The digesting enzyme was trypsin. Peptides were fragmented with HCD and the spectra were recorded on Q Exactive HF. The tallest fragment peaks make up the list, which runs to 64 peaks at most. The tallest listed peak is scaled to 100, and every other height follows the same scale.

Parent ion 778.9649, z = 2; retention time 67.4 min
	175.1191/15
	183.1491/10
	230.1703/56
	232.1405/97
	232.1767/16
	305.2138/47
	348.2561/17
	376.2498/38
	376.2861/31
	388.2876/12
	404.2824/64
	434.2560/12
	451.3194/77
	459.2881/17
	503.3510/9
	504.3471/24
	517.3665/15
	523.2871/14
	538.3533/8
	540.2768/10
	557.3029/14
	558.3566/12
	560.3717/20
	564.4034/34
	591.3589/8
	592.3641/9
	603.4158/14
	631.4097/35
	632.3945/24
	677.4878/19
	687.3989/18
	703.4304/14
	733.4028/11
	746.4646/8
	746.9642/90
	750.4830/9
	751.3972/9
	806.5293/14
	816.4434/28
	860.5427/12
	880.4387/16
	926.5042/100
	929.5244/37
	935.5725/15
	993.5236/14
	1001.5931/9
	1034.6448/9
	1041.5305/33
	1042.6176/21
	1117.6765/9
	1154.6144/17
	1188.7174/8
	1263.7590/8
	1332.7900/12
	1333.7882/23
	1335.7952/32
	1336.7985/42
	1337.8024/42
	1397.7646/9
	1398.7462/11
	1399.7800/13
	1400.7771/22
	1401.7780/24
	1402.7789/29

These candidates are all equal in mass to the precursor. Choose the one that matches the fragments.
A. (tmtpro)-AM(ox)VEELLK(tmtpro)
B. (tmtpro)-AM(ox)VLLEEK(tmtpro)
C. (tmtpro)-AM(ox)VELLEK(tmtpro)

A.

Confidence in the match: very high, 99%
Fragment annotation:
305.2138	tag ion
348.2561	a1
376.2498	b1
451.3194	y1
459.2881	y5-H2O²⁺
523.2871	b2
558.3566	b3-CH4SO
564.4034	y2
677.4878	y3
687.3989	b4-CH4SO
746.9642	prec-CH4SO²⁺
751.3972	b4
806.5293	y4
816.4434	b5-CH4SO
880.4387	b5
929.5244	b6-CH4SO
935.5725	y5
993.5236	b6
1034.6448	y6
1117.6765	y7-CH4SO